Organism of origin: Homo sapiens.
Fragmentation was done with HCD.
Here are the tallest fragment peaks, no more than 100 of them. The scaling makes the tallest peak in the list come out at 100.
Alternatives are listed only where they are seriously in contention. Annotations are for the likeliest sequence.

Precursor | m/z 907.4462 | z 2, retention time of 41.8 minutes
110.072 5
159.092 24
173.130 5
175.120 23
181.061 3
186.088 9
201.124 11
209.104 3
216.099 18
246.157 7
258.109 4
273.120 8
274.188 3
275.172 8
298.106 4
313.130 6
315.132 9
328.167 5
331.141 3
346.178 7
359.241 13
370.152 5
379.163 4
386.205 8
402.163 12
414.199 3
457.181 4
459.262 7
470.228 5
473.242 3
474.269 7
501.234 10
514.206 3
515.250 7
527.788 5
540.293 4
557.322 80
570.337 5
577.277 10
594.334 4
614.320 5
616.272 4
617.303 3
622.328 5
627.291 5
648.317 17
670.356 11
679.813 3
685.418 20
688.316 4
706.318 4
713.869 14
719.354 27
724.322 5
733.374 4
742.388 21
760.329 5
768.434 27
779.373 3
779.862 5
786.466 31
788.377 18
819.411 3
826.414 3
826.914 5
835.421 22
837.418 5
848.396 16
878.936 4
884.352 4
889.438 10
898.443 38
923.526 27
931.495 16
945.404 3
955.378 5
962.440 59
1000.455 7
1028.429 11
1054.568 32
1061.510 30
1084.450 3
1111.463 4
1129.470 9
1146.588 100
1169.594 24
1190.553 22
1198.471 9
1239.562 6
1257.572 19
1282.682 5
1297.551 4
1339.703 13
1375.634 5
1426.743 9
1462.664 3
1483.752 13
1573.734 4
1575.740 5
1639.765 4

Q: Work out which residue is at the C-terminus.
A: It is arginine (R).

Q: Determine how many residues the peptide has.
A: Peptide length = 16 residues.

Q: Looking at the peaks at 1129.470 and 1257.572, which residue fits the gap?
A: The spacing comes out at 128.102. That corresponds to lysine (K), residue mass 128.095.

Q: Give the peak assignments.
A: y1 +R at 175.120 | y2 +V at 274.188 | y4 +PW at 557.322 | y5 +K at 685.418 | y6 +T at 786.466 | y7 +H at 923.526 | y8 +M at 1054.568 | y8 2+ at 527.788 | y9 +D at 1169.594 | y10 +L at 1282.682 | y11 +G at 1339.703 | y11 2+ at 670.356 | y12 +S at 1426.743 | y12 2+ at 713.869 | y13 +G at 1483.752 | y13 2+ at 742.388 | y14 2+ +W at 835.421 | y15 2+ +S at 878.936 | b3 +GSW at 331.141 | b8 at 760.329 | b10 +MH at 1028.429 | b11 +T at 1129.470 | b12 +K at 1257.572 | b15 +PWV at 1639.765 | y4-NH3 at 540.293 | y13-H2O 2+ at 733.374 | y14-H2O 2+ at 826.414 | y14-NH3 2+ at 826.914 | b3-H2O at 313.130 | b4-H2O at 370.152 | b5-H2O at 457.181 | b6-H2O at 514.206 | b7-H2O at 627.291 | b11-H2O at 1111.463 | b12-H2O at 1239.562 | p-H2O 2+ at 898.443 | H immonium at 110.072 | W immonium at 159.092

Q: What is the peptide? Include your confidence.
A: GSWGSGLDMHTKPWVR
Confidence: 0.99